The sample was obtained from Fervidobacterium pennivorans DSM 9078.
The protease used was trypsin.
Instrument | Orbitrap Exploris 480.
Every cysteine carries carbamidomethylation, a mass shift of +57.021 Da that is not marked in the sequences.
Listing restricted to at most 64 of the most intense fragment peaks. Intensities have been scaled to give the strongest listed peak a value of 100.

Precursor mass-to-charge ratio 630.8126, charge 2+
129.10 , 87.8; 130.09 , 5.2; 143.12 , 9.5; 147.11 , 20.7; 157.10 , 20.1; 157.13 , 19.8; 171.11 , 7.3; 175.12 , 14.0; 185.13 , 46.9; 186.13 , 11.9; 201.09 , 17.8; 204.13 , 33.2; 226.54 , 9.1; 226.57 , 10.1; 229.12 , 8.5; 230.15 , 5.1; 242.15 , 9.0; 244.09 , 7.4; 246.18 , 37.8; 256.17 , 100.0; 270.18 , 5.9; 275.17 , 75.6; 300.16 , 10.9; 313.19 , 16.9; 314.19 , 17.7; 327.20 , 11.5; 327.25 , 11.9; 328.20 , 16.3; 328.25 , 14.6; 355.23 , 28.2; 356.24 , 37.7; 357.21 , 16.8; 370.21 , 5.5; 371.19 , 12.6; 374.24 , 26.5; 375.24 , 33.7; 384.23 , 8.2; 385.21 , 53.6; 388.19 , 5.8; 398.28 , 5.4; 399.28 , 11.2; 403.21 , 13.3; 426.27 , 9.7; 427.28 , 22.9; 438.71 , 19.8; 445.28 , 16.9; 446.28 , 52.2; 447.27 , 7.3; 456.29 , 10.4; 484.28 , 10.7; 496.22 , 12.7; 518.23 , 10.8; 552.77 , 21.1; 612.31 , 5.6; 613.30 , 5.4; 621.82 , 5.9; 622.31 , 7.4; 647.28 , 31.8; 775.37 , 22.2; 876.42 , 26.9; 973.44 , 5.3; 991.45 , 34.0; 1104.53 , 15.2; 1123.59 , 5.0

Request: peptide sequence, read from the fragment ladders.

With a charge of 2+, the precursor at m/z 630.8126 amounts to 1259.611 Da as a neutral molecule.

From a start of water plus a proton (19.018), the y ions read from the C-terminal end:
y1 175.12: +156.10 = R
y3 403.21: +228.09 = possibly M + P, or N + N (order not shown)
y4 518.23: +115.02 = D
y5 647.28: +129.05 = E
y6 775.37: +128.09 = K
y7 876.42: +101.05 = T
y8 991.45: +115.03 = D
y9 1104.53: +113.08 = L/I
Whole peptide (MH+) minus the last y ion: 156.09 = possibly R, or G + V (order not shown)

b ions, from the N-terminus, starting at a proton (1.007):
b 157.10: +156.09 = possibly R, or G + V (order not shown)
b 270.18: +113.08 = L/I
b 385.21: +115.03 = D

The steps fix [156.09 Da]LDTKED[228.09 Da]R, where a mass stands for residues that they leave open. L is written for L/I.

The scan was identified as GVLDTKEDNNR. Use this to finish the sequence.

The gap of 156.09 is GV, calculated 156.090.
The gap of 228.09 is NN, calculated 228.086.
The peptide's calculated mass is 1259.611 Da.

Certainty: 0.99
Assigned peaks: 129.10 -> a2; 385.21 -> b4; 991.45 -> y8; 647.28 -> y5; 876.42 -> y7; 775.37 -> y6; 552.77 -> y9++; 157.10 -> b2; 438.71 -> y7++; 357.21 -> a4; 1104.53 -> y9; 175.12 -> y1; 403.21 -> y3; 496.22 -> y8++; 518.23 -> y4; 621.82 -> prec-H2O++; 270.18 -> b3; 388.19 -> y6++; 973.44 -> y8-H2O